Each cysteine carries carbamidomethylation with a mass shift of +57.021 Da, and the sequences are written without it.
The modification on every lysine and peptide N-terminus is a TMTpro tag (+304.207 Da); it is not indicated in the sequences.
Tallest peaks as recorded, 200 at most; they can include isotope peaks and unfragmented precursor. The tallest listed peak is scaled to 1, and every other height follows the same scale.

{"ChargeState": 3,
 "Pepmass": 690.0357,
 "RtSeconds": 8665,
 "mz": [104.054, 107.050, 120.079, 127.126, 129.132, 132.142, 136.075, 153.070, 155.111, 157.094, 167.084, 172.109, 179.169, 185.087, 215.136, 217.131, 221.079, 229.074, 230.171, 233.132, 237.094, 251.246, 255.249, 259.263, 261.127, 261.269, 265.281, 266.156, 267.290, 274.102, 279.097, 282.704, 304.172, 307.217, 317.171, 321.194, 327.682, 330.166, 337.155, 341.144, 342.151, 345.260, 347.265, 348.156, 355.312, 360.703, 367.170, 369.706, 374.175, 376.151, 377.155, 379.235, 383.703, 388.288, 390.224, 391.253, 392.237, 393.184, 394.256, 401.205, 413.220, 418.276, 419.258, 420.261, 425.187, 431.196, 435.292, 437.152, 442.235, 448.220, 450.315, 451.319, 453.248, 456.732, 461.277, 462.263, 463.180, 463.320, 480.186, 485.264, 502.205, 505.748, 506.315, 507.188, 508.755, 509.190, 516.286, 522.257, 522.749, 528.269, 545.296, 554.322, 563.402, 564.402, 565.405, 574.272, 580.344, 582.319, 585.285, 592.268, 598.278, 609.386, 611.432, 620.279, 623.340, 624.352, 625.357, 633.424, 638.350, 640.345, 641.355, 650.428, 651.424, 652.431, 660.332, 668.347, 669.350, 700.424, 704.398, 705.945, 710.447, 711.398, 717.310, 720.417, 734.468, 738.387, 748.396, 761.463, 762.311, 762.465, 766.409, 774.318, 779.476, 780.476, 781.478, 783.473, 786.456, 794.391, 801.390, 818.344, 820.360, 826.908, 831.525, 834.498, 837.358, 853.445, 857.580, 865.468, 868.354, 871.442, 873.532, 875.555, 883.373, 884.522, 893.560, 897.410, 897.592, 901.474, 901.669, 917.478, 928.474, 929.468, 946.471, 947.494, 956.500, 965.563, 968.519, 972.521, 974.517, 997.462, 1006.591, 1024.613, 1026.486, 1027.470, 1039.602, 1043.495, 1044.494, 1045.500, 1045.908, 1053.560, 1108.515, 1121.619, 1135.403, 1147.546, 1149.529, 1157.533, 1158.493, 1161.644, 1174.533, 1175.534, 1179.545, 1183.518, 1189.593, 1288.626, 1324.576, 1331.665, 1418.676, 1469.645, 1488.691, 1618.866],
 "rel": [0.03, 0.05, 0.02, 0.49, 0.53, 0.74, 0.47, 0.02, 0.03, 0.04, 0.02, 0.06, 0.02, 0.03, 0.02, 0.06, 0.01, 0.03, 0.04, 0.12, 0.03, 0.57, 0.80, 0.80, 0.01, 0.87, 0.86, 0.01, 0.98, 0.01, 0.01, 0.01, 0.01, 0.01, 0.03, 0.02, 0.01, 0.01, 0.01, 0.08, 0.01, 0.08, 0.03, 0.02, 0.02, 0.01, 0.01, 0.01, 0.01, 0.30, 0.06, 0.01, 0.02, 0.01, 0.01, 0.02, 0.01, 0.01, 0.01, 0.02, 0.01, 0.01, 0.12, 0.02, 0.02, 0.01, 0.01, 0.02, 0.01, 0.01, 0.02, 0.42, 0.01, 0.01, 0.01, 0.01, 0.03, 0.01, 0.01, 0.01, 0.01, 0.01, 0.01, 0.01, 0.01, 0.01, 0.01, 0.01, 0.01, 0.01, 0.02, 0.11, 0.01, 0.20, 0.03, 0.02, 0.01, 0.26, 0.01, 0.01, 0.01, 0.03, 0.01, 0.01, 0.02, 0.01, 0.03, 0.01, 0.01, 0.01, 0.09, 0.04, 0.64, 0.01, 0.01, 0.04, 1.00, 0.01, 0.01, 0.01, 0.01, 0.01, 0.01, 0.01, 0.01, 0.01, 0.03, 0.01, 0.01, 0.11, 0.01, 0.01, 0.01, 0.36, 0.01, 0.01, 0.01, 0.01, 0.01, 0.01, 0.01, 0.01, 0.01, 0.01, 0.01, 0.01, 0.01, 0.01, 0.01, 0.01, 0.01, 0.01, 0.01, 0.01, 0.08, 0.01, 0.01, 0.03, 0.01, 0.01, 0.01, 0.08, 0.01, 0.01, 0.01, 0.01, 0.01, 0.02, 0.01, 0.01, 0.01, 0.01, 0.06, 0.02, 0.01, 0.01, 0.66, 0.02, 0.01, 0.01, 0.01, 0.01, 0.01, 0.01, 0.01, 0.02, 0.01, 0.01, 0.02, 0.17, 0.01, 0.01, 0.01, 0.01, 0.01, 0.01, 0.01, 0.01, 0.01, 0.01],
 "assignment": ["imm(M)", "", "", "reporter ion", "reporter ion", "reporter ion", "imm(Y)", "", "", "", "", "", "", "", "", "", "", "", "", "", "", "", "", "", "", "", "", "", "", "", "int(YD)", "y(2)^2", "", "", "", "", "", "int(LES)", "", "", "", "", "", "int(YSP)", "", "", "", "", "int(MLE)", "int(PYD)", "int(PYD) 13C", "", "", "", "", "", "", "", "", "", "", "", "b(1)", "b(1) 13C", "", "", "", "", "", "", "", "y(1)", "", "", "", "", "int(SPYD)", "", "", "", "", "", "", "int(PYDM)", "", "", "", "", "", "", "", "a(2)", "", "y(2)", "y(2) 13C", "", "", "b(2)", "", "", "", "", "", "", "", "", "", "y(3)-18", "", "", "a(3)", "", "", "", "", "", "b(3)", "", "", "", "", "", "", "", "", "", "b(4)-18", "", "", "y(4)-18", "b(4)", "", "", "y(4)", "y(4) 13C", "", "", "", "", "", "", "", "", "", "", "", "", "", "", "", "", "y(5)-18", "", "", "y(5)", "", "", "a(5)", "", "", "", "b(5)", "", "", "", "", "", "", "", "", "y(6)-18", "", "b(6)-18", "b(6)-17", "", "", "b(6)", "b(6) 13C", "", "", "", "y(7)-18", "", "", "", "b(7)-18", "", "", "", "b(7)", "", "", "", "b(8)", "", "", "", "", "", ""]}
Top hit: NYSPYDMLESIK
Est. probability: 0.99
Modifications: only the fixed ones
Elemental formula: C81[13C]14H148N16[15N]4O28S
Mass error: +0.4 ppm
Intensity explained: 47%
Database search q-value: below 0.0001
Protein's organism: Cricetulus griseus
Measured neutral mass: 2067.085 Da
Residues the ladder does not order: E9-S10

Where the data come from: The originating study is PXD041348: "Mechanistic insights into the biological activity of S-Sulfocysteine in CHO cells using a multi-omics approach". The specimen is from Cricetulus griseus. Experimental condition: run type: fraction series; strain: CHO-K1 GS; material: cells; extract: tryptic peptides, high pH reversed-phase fraction; fraction: fraction 3. The digestion used trypsin. These spectra were measured on timsTOF Pro.